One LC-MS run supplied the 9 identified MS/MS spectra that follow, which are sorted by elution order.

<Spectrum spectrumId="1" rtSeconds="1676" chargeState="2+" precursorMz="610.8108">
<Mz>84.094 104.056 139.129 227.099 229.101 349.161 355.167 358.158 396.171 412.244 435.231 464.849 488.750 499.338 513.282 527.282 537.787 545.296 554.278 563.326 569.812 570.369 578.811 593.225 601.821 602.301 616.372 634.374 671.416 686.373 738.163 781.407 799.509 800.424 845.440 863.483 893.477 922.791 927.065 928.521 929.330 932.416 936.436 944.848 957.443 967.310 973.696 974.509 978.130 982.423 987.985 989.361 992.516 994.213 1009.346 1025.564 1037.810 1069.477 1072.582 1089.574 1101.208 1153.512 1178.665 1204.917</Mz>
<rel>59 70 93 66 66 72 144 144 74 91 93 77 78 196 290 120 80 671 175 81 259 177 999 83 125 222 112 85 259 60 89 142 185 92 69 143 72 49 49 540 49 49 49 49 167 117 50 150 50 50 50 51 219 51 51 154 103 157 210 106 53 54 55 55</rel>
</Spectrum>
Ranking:
1. MPEQTAKRM(+15.99)L - 0.99
Monoisotopic mass: 1219.6053 Da | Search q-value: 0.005
Interpreted peaks:
| m/z | ion |
|---|---|
| 229.10 | b2 |
| 435.23 | y3 |
| 499.34 | y4-CH4SO |
| 545.30 | y9^2 |
| 563.33 | y4 |
| 570.37 | y5-CH4SO |
| 578.81 | p-CH4SO^2 |
| 602.30 | p-NH3^2 |
| 634.37 | y5 |
| 863.48 | y7 |
| 928.52 | y8-CH4SO |
| 974.51 | y8-H2O |
| 992.52 | y8 |
| 1089.57 | y9 |

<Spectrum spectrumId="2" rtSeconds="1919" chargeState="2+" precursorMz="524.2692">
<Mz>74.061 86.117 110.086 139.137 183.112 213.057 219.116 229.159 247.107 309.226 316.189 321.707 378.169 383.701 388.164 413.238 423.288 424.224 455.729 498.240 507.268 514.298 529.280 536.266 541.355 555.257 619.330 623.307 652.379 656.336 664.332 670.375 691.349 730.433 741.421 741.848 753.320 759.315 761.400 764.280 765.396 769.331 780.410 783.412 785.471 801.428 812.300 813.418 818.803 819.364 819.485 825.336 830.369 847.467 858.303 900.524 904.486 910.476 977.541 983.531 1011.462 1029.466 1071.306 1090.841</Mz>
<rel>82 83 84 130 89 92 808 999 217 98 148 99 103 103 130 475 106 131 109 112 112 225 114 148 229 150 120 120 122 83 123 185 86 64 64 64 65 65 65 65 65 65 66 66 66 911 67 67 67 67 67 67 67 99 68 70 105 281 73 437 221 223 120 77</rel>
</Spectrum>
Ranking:
1. M(+15.99)VMEKPSPL - 0.98
Monoisotopic mass: 1046.5140 Da | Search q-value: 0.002
Interpreted peaks:
| m/z | ion |
|---|---|
| 183.11 | b2-CH4SO |
| 219.12 | a2 |
| 229.16 | y2 |
| 247.11 | b2 |
| 316.19 | y3 |
| 413.24 | y4 |
| 652.38 | y6-H2O |
| 670.38 | y6 |
| 783.41 | y7-H2O |
| 801.43 | y7 |
| 819.36 | b7 |

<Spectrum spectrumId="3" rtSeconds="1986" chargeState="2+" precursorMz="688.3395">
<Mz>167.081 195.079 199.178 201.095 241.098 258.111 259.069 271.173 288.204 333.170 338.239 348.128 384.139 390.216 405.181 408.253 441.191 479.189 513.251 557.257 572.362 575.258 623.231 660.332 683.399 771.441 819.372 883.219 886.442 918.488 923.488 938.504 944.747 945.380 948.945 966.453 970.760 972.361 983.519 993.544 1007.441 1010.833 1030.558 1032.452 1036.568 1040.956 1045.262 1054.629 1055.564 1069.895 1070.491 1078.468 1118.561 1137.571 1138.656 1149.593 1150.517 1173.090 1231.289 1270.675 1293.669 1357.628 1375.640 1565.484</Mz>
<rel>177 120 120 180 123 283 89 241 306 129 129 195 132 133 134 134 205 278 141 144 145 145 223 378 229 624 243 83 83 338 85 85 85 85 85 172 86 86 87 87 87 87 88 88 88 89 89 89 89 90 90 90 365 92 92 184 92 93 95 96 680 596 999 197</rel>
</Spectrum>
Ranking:
1. QEAEM(+15.99)AQNAVRL - 0.90
Monoisotopic mass: 1374.6562 Da | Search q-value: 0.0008
Interpreted peaks:
| m/z | ion |
|---|---|
| 258.11 | b2 |
| 271.17 | y2-NH3 |
| 288.20 | y2 |
| 572.36 | y5 |
| 771.44 | y7 |
| 918.49 | y8 |
| 972.36 | b9-NH3 |
| 1118.56 | y10 |

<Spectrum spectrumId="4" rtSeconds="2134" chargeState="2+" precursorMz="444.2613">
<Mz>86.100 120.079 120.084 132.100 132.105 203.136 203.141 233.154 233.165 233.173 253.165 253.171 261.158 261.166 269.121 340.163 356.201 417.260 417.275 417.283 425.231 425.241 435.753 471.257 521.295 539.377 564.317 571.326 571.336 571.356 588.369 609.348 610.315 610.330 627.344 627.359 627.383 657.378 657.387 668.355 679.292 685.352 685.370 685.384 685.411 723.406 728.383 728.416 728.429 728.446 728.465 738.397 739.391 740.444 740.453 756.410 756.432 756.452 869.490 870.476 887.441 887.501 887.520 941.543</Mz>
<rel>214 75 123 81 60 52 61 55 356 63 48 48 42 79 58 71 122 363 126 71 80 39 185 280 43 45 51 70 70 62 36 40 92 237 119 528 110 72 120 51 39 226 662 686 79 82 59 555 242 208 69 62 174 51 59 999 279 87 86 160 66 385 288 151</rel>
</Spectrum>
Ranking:
1. FIRPGNAL - 0.99
Monoisotopic mass: 886.5025 Da | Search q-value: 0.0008
Interpreted peaks:
| m/z | ion |
|---|---|
| 120.08 | Imm-F |
| 132.10 | y1 |
| 203.14 | y2 |
| 233.17 | a2 |
| 261.16 | b2 |
| 340.16 | internal-PGNA |
| 417.26 | b3 |
| 435.75 | p-NH3^2 |
| 471.26 | y5 |
| 571.34 | b5 |
| 610.33 | y6-NH3 |
| 627.36 | y6 |
| 657.39 | a6 |
| 668.36 | b6-NH3 |
| 685.38 | b6 |
| 723.41 | y7-NH3 |
| 738.40 | b7-H2O |
| 739.39 | b7-NH3 |
| 740.44 | y7 |
| 756.41 | b7 |

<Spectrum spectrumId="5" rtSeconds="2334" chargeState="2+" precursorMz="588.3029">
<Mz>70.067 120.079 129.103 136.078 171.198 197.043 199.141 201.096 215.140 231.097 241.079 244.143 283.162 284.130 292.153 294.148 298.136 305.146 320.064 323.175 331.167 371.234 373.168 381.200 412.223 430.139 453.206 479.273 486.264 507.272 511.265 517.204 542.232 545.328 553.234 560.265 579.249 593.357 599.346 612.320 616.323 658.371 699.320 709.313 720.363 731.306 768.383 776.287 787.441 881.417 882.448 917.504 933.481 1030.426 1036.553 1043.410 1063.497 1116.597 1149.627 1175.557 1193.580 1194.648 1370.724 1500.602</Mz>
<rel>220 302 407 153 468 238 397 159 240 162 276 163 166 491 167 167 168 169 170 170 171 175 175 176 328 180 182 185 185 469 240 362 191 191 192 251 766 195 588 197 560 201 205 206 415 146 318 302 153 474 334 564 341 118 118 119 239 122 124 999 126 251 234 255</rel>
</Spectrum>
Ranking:
1. LEKDIGPEQF - 0.90
Monoisotopic mass: 1174.5870 Da | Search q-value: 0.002
Interpreted peaks:
| m/z | ion |
|---|---|
| 70.07 | Imm-P |
| 215.14 | a2 |
| 294.15 | y2 |
| 371.23 | b3 |
| 486.26 | b4 |
| 599.35 | b5 |
| 933.48 | y8 |

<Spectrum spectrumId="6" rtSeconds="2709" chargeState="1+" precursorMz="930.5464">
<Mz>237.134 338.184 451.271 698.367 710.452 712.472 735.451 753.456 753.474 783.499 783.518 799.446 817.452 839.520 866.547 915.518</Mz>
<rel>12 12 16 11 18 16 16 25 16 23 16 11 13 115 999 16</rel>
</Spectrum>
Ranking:
1. M(+15.99)APRTLLL - 0.90
Monoisotopic mass: 929.5368 Da | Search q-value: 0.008
Interpreted peaks:
| m/z | ion |
|---|---|
| 712.47 | y6 |
| 735.45 | b7-CH4SO |
| 783.52 | y7 |
| 799.45 | b7 |
| 866.55 | p-CH4SO |

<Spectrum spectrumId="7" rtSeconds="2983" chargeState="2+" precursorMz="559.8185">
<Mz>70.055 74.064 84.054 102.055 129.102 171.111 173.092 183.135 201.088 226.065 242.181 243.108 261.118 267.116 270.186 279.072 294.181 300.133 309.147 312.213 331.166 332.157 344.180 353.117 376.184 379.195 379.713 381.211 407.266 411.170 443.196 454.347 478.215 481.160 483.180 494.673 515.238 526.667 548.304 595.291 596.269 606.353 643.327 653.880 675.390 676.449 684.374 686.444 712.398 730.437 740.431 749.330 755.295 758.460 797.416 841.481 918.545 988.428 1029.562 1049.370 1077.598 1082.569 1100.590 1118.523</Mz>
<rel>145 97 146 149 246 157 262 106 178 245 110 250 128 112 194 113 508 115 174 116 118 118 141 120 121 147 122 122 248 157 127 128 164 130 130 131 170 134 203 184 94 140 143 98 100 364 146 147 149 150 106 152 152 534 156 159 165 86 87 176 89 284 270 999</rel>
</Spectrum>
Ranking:
1. AENQGLVLKF - 0.90
Monoisotopic mass: 1117.6132 Da | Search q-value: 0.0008
Interpreted peaks:
| m/z | ion |
|---|---|
| 102.06 | Imm-E |
| 173.09 | a2 |
| 201.09 | b2 |
| 294.18 | y2 |
| 300.13 | internal-NQG |
| 407.27 | y3 |
| 443.20 | b4 |
| 483.18 | b5-NH3 |
| 595.29 | b6-H2O |
| 596.27 | b6-NH3 |
| 676.45 | y6 |
| 918.55 | y8 |
| 1029.56 | y9-H2O |

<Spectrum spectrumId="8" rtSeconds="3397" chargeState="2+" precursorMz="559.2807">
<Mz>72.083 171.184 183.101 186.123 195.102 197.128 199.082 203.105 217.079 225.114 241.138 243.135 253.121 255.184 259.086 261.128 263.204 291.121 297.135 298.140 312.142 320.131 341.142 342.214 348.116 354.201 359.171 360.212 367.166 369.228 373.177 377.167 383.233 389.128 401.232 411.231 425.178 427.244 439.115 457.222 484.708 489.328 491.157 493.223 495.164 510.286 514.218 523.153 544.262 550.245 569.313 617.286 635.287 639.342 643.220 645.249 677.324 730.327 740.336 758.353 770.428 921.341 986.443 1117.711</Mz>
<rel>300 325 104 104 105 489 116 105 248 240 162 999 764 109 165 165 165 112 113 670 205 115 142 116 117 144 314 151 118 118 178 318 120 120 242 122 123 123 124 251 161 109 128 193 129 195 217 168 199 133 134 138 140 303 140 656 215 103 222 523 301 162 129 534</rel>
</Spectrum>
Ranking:
1. SEMPAEIVEL - 0.98
Monoisotopic mass: 1116.5373 Da | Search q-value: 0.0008
Interpreted peaks:
| m/z | ion |
|---|---|
| 72.08 | Imm-V |
| 217.08 | b2 |
| 243.14 | y2-H2O |
| 298.14 | internal-PAE |
| 320.13 | a3 |
| 348.12 | b3 |
| 360.21 | y3 |
| 510.29 | internal-PAEIV |
| 645.25 | b6 |
| 740.34 | b7-H2O |
| 758.35 | b7 |
| 770.43 | y7 |
| 986.44 | b9 |

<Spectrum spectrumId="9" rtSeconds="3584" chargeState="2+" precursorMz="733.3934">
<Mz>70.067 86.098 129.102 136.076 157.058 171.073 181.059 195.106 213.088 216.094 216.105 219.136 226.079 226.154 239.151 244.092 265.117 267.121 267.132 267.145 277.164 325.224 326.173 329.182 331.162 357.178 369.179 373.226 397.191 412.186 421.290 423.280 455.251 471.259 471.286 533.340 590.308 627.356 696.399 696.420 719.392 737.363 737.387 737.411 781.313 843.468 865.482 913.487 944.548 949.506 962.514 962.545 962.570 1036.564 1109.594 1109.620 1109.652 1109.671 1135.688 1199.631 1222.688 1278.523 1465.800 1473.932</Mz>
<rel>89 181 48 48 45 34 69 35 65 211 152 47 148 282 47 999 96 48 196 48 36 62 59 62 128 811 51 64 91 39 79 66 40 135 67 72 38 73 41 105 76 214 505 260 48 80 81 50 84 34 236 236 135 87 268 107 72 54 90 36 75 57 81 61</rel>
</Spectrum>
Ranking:
1. NEIFPKPPLYTF - 0.99
Monoisotopic mass: 1464.7653 Da | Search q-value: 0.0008
Interpreted peaks:
| m/z | ion |
|---|---|
| 70.07 | Imm-P |
| 86.10 | Imm-L/I |
| 136.08 | Imm-Y |
| 216.09 | a2 |
| 226.08 | b2-H2O |
| 226.15 | internal-PK |
| 244.09 | b2 |
| 265.12 | internal-YT |
| 267.13 | y2 |
| 329.18 | a3 |
| 357.18 | b3 |
| 373.23 | internal-FPK |
| 412.19 | y3-H2O |
| 471.26 | internal-PPLY |
| 533.34 | internal-PKPPL |
| 737.39 | y6 |
| 865.48 | y7 |
| 962.55 | y8 |
| 1036.56 | b9 |
| 1109.59 | y9 |
| 1199.63 | b10 |
| 1222.69 | y10 |

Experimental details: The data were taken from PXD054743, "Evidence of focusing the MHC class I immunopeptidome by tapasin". Sample organism: Homo sapiens. Experimental condition: strain: LCL 721.220; material: B-lymphoblast cell line; genotype: HLA-B*44:05 with tapasin; extract: MHC class I immunoaffinity purified peptides, acid eluted; fraction: 4. No digest: the peptides were measured without adding a protease. Measurements were performed with TripleTOF 5600 as the instrument.